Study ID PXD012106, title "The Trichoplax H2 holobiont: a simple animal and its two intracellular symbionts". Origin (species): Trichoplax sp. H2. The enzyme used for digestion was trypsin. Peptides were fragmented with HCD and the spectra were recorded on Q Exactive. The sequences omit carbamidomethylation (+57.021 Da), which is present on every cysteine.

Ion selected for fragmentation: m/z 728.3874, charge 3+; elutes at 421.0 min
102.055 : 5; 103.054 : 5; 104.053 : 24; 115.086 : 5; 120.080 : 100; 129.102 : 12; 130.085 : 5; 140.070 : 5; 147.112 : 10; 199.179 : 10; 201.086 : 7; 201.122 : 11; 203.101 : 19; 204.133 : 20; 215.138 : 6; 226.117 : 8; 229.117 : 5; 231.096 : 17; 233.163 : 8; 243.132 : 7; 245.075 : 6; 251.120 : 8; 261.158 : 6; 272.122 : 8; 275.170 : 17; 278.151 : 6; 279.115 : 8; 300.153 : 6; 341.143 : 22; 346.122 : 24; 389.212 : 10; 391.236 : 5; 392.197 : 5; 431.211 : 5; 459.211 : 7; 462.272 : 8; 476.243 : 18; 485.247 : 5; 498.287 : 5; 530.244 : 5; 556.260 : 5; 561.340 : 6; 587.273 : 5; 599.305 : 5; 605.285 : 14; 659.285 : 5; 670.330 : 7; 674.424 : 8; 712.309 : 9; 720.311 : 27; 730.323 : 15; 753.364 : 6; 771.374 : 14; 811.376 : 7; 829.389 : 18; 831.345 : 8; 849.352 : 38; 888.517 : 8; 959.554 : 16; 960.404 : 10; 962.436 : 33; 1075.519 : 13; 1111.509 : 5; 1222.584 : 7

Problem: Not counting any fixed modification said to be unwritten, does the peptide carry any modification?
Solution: No, none.

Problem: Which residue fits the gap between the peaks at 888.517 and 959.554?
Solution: That is a gap of 71.037, so it matches alanine (A) (residue mass 71.037).

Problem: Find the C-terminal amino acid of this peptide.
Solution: K, that is, lysine.

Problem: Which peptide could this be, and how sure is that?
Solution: FSHLGQTPQDIADVIVALMK [0.99]

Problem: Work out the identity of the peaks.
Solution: Imm-M = 104.053, Imm-F = 120.080, y1-18 = 129.102, y1-17 = 130.085, y1 = 147.112, y2 = 278.151, int DIA = 300.153, int PQD = 341.143, y3 = 391.236, y4 = 462.272, b4 = 485.247, b10^2 = 556.260, y5 = 561.340, b6 = 670.330, y6 = 674.424, b7-18 = 753.364, b7 = 771.374, y8 = 888.517, y9 = 959.554, b10 = 1111.509

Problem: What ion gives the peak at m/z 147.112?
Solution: The peak at m/z 147.112 comes from y1, that is, the last residue (K), charge 1+.

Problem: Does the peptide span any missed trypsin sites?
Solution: Zero.